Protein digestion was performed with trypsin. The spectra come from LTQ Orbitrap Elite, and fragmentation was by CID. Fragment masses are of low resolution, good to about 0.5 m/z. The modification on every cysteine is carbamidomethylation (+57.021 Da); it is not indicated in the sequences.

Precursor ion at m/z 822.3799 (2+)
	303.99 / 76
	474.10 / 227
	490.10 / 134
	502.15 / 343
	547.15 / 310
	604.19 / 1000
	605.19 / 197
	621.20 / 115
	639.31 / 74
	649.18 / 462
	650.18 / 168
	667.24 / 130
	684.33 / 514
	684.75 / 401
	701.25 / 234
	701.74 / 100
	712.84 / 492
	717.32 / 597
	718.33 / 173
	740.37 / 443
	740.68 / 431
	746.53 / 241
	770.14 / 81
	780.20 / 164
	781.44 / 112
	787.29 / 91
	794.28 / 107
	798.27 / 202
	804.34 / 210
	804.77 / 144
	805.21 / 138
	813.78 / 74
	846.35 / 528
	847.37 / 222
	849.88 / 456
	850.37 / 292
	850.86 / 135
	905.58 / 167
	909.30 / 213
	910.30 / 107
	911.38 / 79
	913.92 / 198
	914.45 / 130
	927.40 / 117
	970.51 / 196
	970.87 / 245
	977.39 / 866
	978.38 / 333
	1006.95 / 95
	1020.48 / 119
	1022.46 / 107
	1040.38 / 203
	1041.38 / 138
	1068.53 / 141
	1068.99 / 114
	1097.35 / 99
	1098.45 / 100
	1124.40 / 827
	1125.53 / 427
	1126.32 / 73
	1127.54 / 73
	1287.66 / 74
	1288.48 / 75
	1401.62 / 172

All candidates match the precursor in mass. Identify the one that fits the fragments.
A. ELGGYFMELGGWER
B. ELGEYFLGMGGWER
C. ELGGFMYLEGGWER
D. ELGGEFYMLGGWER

A

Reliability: 99%
Peaks accounted for: y(2) at 303.99, y(3) at 490.10, b(5)-H2O at 502.15, y(4) at 547.15, y(5) at 604.19, y(5) iso1 at 605.19, a(6) at 639.31, b(6)-H2O at 649.18, b(6)-H2O iso1 at 650.18, b(6) at 667.24, y(12)++ at 701.25, y(6) at 717.32, y(6) iso1 at 718.33, b(7)-H2O at 780.20, b(7) at 798.27, y(7) at 846.35, y(7) iso1 at 847.37, b(8)-H2O at 909.30, b(8)-H2O iso1 at 910.30, b(8) at 927.40, y(8) at 977.39, y(8) iso1 at 978.38, b(9)-H2O at 1022.46, b(9) at 1040.38, b(9) iso1 at 1041.38, b(10) at 1097.35, y(9) at 1124.40, y(9) iso1 at 1125.53, y(10) at 1287.66, y(10) iso1 at 1288.48, y(12) at 1401.62